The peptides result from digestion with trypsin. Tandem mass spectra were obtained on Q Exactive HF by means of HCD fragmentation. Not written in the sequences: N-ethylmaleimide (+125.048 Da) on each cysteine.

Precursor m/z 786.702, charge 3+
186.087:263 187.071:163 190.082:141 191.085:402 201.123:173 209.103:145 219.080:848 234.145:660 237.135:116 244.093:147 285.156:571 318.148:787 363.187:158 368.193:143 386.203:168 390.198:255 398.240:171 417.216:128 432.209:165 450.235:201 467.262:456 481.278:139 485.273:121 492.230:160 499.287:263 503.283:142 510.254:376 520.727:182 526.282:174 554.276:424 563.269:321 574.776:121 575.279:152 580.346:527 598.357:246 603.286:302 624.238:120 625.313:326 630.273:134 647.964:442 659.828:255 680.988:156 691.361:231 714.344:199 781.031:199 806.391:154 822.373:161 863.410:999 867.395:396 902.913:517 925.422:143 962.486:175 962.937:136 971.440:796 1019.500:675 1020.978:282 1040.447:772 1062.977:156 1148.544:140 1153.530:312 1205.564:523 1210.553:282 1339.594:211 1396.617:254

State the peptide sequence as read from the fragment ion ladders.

Precursor neutral mass is 2357.084 Da (m/z 786.702, charge state 3+).

Take water plus a proton (19.018) as the start and read the y series from the C-terminus:
y2 234.145: +215.127 = maybe K + S; order not shown
y3 363.187: +129.042 = E
y4 492.230: +129.043 = E
y5 563.269: +71.039 = A
y6 691.361: +128.092 = K
y7 806.391: +115.030 = D
y8 863.410: +57.019 = G
y9 962.486: +99.076 = V
y10 1019.500: +57.014 = G
y11 1148.544: +129.044 = E
y12 1205.564: +57.020 = G
Gap from the last y ion to MH+: 1152.53 = an unassigned stretch

b-ion ladder, read starting at the N-terminus, from a single proton (1.007):
b2 219.080: +218.073 = maybe A + M(+15.99), or M + S; order not shown
b3 318.148: +99.068 = V
b4 417.216: +99.068 = V
b5 554.276: +137.060 = H
b6 625.313: +71.037 = A
b? 925.422: +300.109 = maybe H + Y, or N + W; order not shown
b? 1040.447: +115.025 = D
b? 1153.530: +113.083 = L/I
b? 1210.553: +57.023 = G
b? 1339.594: +129.041 = E
b? 1396.617: +57.023 = G

From these steps alone: [218.073 Da]VVHA[300.109 Da]DLGEGVGDKAEE[215.127 Da]. Leu and Ile weigh the same, so both are written L.

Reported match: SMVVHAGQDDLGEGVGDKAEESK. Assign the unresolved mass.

The gap of 218.073 is SM, calculated 218.073.
The gap of 300.109 is GQD, calculated 300.107.
The gap of 215.127 is SK, calculated 215.127.
Peptide mass: 2357.081 Da (calculated).

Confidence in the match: very strong, 99%
Peaks accounted for: 234.145 -> y2, 363.187 -> y3, 492.230 -> y4, 563.269 -> y5, 691.361 -> y6, 806.391 -> y7, 863.410 -> y8, 432.209 -> y8^2, 962.486 -> y9, 1019.500 -> y10, 510.254 -> y10^2, 1148.544 -> y11, 574.776 -> y11^2, 1205.564 -> y12, 603.286 -> y12^2, 659.828 -> y13^2, 867.395 -> y17^2, 902.913 -> y18^2, 971.440 -> y19^2, 1020.978 -> y20^2, 680.988 -> y20^3, 219.080 -> b2, 318.148 -> b3, 417.216 -> b4, 554.276 -> b5, 625.313 -> b6, 925.422 -> b9, 1040.447 -> b10, 520.727 -> b10^2, 1153.530 -> b11, 1210.553 -> b12, 1339.594 -> b13, 1396.617 -> b14, 1062.977 -> b21^2, 962.937 -> y19-NH3^2, 191.085 -> a2, 526.282 -> a5, 781.031 -> precursor-NH3^3, 186.087 -> int GQ, 187.071 -> int GE, 209.103 -> int HA, 237.135 -> int VH, 244.093 -> int QD, 575.279 -> y11^2 13C